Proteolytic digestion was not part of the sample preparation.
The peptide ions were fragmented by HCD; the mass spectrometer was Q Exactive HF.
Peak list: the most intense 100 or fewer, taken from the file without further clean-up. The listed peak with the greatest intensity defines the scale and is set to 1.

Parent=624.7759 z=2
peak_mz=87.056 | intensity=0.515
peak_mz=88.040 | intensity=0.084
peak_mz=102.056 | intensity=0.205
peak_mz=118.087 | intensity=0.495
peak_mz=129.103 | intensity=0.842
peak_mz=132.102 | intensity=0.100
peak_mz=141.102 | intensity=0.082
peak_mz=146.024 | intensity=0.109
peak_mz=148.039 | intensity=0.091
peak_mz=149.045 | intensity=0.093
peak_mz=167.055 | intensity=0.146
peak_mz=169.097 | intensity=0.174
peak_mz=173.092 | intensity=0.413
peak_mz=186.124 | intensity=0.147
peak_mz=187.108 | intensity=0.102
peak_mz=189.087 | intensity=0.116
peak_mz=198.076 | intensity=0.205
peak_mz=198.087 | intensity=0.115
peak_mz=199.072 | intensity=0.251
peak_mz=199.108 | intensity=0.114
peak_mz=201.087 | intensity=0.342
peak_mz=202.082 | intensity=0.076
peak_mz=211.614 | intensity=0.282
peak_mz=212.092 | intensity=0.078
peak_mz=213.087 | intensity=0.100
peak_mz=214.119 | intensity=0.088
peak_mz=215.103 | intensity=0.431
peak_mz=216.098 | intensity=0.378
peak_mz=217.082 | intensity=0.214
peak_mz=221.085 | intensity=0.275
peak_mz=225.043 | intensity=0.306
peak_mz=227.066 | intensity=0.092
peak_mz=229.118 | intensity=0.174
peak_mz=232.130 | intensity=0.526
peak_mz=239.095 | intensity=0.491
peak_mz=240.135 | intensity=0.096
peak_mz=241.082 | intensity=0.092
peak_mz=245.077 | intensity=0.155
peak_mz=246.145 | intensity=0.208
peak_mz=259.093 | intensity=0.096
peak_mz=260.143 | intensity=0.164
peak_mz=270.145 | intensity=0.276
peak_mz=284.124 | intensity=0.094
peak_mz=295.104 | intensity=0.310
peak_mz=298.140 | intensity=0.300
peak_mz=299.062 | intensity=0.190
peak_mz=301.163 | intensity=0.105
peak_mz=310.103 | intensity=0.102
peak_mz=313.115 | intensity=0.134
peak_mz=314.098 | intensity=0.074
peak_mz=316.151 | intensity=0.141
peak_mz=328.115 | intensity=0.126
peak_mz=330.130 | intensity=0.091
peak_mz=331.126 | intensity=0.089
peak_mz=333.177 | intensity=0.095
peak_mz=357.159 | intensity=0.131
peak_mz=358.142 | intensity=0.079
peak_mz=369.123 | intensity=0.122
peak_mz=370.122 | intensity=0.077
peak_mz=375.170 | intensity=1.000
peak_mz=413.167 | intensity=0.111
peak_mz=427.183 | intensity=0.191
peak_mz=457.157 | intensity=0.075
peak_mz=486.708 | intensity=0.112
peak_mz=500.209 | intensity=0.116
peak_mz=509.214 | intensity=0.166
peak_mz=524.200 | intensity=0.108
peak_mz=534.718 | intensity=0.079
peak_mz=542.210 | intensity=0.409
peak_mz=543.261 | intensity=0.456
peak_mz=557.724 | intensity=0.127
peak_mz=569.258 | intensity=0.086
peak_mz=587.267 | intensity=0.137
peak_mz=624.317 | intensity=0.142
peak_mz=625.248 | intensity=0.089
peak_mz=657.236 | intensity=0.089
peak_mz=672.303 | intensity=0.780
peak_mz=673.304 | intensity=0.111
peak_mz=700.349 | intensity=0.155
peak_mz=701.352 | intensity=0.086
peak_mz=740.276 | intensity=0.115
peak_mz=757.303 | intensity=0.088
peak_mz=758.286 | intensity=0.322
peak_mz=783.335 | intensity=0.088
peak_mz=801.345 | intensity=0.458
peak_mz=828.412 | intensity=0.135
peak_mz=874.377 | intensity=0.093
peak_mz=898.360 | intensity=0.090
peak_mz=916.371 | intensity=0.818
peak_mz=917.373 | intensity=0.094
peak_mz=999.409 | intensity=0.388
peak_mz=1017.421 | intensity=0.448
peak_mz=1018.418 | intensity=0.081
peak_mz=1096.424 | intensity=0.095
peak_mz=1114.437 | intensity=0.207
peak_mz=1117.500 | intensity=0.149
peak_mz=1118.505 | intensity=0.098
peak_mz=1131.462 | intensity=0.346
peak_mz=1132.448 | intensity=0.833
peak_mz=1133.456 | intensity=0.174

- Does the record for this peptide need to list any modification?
  Negative.

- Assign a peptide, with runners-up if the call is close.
  1. KMDPAEEDTNV, probability 0.99

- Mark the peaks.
  Imm-N 87.056
Imm-D 88.040
Imm-E 102.056
y1 118.087
y2-H2O 214.119
y2-NH3 215.103
y2 232.130
b2 260.143
internal-DPA 284.124
internal-PAE 298.140
internal-DTN-H2O 313.115
y3-NH3 316.151
internal-AEE 330.130
internal-DTN 331.126
y3 333.177
b3-H2O 357.159
b3-NH3 358.142
b3 375.170
internal-DPAE 413.167
internal-PAEE 427.183
b9-H2O++ 500.209
b9++ 509.214
internal-PAEED 542.210
b5 543.261
b10-NH3++ 557.724
b6 672.303
b6 isotope 673.304
b7-H2O 783.335
b7 801.345
y8 874.377
b8-H2O 898.360
b8 916.371
b8 isotope 917.373
b9-H2O 999.409
b9 1017.421
b9 isotope 1018.418
b10-NH3 1114.437
b10 1131.462

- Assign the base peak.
  m/z 375.170, ion b3, the first 3 residues (KMD), charge 1+.

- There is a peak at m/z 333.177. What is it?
  That peak, m/z 333.177, is y3: the last 3 residues (TNV), charge 1+.